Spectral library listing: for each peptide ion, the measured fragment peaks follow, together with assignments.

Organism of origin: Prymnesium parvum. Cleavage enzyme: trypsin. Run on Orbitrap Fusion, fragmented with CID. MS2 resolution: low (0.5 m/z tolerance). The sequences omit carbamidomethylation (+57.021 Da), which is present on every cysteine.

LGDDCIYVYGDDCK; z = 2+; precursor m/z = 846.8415
{757.3, 100} = y6,{1019.4, 80} = y8,{594.2, 70} = y5,{856.4, 44} = y7
{936.5, 40} = b8,{1020.4, 36} = y8 M+1,{307.2, 27} = y2,{758.3, 25}
{674.3, 24} = b6,{1099.5, 23} = b9,{1292.6, 17} = y10,{857.4, 16} = y7 M+1
{1132.5, 16} = y9,{837.4, 15} = b7,{937.5, 12} = b8 M+1,{837.8, 11} = precursor-H2O 2+
{595.2, 11} = y5 M+1,{561.2, 11} = b5,{422.2, 10} = y3,{1100.4, 10} = b9 M+1
{918.4, 9} = b8-H2O,{838.4, 9},{401.2, 9} = b4,{1271.5, 8} = b11
{1133.5, 8} = y9 M+1,{781.9, 8},{537.1, 8} = y4,{656.3, 7} = b6-H2O
{908.6, 7},{1293.6, 7},{1386.6, 7} = b12,{823.4, 6}
{819.4, 6} = b7-H2O,{1081.5, 6} = b9-H2O,{1001.4, 5} = y8-H2O,{757.8, 5}
{651.3, 5},{829.4, 5},{820.5, 5},{1387.6, 5} = b12 M+1
{1272.5, 5} = b11 M+1,{646.3, 5} = a6,{673.3, 4},{1408.7, 4}
{936.0, 4},{1100.8, 4},{724.2, 4},{389.2, 4}
{629.3, 4},{919.4, 4} = b8-H2O M+1,{552.2, 4},{746.3, 3}
{1071.5, 3} = a9,{807.2, 3},{516.3, 3},{782.4, 3}
{830.2, 3},{793.4, 3},{427.2, 3},{986.4, 3}
{530.3, 3},{355.3, 3},{675.2, 3} = b6 M+1,{701.3, 3}
{437.2, 3},{826.4, 3},{565.2, 3},{576.2, 3} = y5-H2O
{704.3, 3},{452.0, 3},{754.6, 3},{583.3, 3}
{286.3, 3} = b3,{975.7, 3},{502.1, 3},{665.3, 3}
{1009.4, 3},{276.1, 3},{736.4, 3},{824.5, 3}
{747.3, 3},{989.0, 3},{564.2, 3},{751.1, 2}
{1156.6, 2} = b10,{1407.5, 2} = y11,{400.2, 2},{504.3, 2}
{809.4, 2} = a7,{773.3, 2},{1156.3, 2},{739.2, 2}
{830.9, 2},{542.9, 2},{615.3, 2},{1293.3, 2}
{891.2, 2},{815.6, 2},{1687.9, 2},{853.5, 2}
P(correct): 99%

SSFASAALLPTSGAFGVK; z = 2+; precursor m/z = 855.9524
{864.5, 100},{863.5, 85} = y9,{831.5, 48} = b9-NH3,{977.6, 44}
{830.5, 41} = b9-H2O,{976.6, 27} = y10,{865.5, 23},{735.4, 22} = b8
{1090.6, 20},{717.4, 20} = b8-H2O,{718.4, 18},{848.5, 17} = b9
{832.4, 16} = b9-NH3 M+1,{1161.7, 16},{736.4, 16},{813.4, 15}
{812.5, 11} = y17 2+,{847.5, 10},{978.6, 10},{604.2, 10} = b7-H2O
{678.8, 8},{849.5, 8} = b9 M+1,{1089.6, 7} = y11,{1565.8, 7}
{688.3, 7},{1409.7, 7},{622.3, 6} = b7,{821.5, 6}
{839.0, 6},{1160.9, 6},{1007.6, 6},{847.9, 5}
{587.2, 5},{551.3, 5} = b6,{699.4, 5},{838.5, 5}
{700.3, 5},{1091.7, 5},{732.4, 5},{1162.6, 4}
{679.3, 4},{820.5, 4} = a9,{400.2, 4},{803.5, 4}
{719.3, 3},{605.3, 3},{1129.6, 3},{732.8, 3}
{742.7, 3},{978.2, 3},{814.3, 3},{528.2, 3}
{892.5, 3},{623.5, 3},{516.2, 3},{690.2, 3}
{630.3, 3},{533.4, 3} = b6-H2O,{1319.6, 3},{515.2, 3}
{824.9, 3},{578.3, 3} = y6,{1566.6, 3},{303.3, 3} = y3
{1134.5, 2},{829.6, 2},{623.2, 2} = b7 M+1,{741.4, 2}
{802.3, 2},{1089.9, 2},{450.3, 2} = y4,{665.4, 2} = y7
{552.2, 2} = b6 M+1,{1232.6, 2},{762.3, 2},{304.1, 2}
{759.2, 2},{517.3, 2},{701.2, 2},{706.3, 2}
{963.5, 2},{1163.0, 2},{743.3, 2},{761.5, 2}
{603.5, 2},{822.2, 2},{976.2, 2},{968.4, 2}
{533.0, 2},{795.2, 2},{678.3, 2},{564.8, 2}
{630.6, 2},{1167.5, 2},{588.2, 2},{707.3, 2}
{691.4, 2},{971.6, 2},{743.8, 2},{825.7, 2}
P(correct): 99%